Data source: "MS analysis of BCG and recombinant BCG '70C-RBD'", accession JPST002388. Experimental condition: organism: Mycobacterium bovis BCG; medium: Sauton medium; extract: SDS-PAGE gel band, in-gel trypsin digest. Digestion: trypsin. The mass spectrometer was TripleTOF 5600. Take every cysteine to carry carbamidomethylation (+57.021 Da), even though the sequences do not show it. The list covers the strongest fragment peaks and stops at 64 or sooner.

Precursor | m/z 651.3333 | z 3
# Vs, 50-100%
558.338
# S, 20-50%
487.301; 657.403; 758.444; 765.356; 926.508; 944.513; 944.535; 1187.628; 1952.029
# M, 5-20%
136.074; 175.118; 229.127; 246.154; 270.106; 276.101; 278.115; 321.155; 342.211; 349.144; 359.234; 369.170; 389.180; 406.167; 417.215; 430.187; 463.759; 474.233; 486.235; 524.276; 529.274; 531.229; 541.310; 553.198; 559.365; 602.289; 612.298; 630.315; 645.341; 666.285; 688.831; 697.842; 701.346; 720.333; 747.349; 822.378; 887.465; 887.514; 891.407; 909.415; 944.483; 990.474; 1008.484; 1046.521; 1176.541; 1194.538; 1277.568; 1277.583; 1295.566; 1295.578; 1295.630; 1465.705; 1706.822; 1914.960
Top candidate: GGYAGM[Oxidation]LVGSVGETVAQLAR, 0.99
Modifications: oxidation on M6
Calculated monoisotopic mass: 1950.9833 Da
Precursor mass error: -2.7 ppm
Explained intensity: 75%
Fragment matches: 136.07: Y immonium, 175.12: y1, 229.13: y2-NH3, 246.15: y2, 276.10: int(AGM[Oxidation]), 278.12: b3, 321.16: a4, 342.21: y3-NH3, 349.14: b4, 359.23: y3, 389.18: int(AGM[Oxidation]L), 406.17: b5, 417.22: int(GM[Oxidation]LV), 463.76: y9-H2O^2, 487.30: y4, 541.31: y5-NH3, 553.20: b6, 558.34: y5, 602.29: b7-CH4SO, 645.34: p-H2O^3, 657.40: y6, 666.29: b7, 747.35: b8-H2O, 758.44: y7, 765.36: b8, 822.38: b9, 887.51: y8, 891.41: b10-H2O, 909.42: b10, 926.51: y9-H2O, 944.48: b11-CH4SO, 944.51: y9, 990.47: b11-H2O, 1008.48: b11, 1176.54: b13-H2O, 1187.63: y12, 1194.54: b13, 1277.58: b14-H2O, 1295.58: b14, 1465.71: b16, 1706.82: b18